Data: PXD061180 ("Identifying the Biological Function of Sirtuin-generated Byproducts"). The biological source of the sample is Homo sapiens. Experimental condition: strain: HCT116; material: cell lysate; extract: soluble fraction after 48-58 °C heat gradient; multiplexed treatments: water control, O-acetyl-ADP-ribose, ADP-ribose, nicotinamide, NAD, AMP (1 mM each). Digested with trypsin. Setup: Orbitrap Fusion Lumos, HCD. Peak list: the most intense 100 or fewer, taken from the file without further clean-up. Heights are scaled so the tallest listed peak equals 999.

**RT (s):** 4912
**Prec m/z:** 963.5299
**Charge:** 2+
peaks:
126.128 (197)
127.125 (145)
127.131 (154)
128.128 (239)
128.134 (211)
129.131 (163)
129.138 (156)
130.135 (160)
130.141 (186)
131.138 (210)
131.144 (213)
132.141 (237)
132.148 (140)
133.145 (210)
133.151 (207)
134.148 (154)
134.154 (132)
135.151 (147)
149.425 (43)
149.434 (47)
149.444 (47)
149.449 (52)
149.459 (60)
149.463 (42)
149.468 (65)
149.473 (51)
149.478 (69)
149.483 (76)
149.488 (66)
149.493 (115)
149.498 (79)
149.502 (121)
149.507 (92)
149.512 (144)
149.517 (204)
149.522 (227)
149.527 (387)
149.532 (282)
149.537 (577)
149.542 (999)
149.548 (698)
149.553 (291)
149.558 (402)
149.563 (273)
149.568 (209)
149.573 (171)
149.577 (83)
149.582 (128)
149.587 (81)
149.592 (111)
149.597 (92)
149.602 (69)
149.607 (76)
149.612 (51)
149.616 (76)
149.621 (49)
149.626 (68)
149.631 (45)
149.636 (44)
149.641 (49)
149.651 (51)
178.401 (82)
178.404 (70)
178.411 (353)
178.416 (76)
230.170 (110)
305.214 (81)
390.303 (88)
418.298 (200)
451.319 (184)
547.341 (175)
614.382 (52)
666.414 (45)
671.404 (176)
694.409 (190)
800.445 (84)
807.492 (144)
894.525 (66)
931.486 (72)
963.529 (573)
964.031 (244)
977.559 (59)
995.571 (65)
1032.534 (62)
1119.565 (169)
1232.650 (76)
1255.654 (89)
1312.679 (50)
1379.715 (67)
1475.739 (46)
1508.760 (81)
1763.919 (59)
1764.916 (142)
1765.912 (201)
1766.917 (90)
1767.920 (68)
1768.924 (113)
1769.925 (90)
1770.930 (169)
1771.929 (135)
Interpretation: (tmtpro)-IEFISTMEGYK(tmtpro)
Chance of being right: 0.99
Modified residues: a TMTpro tag on the N-terminus and a TMTpro tag on K11
Elemental formula: C76[13C]14H142N14[15N]4O25S
Calculated monoisotopic mass: 1925.0465 Da
Bonds covered: 10 of 10
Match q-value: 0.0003
From protein: Gamma-glutamyl hydrolase (GGH, Q92820)
Organism: Homo sapiens
Observed mass: 1925.045 Da
Order taken from the database: none
Fragment ions: 451.319 y1, 614.382 y2, 671.404 y3, 800.445 y4, 931.486 y5, 1032.534 y6, 1119.565 y7, 1232.650 y8, 1379.715 y9, 1508.760 y10, 418.298 b1, 547.341 b2, 694.409 b3, 807.492 b4, 894.525 b5, 995.571 b6, 1255.654 b8, 1312.679 b9, 1475.739 b10, 977.559 b6-H2O, 390.303 a1, 666.414 a3, 963.529 prec 2+, 305.214 tag ion, 126.128 tag reporter, 127.125 tag reporter, 127.131 tag reporter, 128.128 tag reporter, 128.134 tag reporter, 129.131 tag reporter, 129.138 tag reporter, 130.135 tag reporter, 130.141 tag reporter, 131.138 tag reporter, 131.144 tag reporter, 132.141 tag reporter, 132.148 tag reporter, 133.145 tag reporter, 133.151 tag reporter, 134.148 tag reporter, 134.154 tag reporter, 135.151 tag reporter, 964.031 prec 2+ isotope